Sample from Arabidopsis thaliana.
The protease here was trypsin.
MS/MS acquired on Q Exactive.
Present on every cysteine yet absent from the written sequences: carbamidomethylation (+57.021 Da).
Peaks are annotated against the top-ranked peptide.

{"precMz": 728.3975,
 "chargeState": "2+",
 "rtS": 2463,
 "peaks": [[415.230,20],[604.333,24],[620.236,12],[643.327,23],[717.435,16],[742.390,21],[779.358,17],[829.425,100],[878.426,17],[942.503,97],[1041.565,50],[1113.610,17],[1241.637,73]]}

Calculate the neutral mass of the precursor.
The neutral mass is 1454.780 Da, from (m/z − 1.00728) × 2.

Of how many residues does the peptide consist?
The peptide is 13 residues long.

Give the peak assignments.
mz,ion
643.327,y5
742.390,y6 +V
829.425,y7 +S
942.503,y8 +L
1041.565,y9 +V
1241.637,y11 +EA

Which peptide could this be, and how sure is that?
#1 TLEAVLSVYSFAR | 99%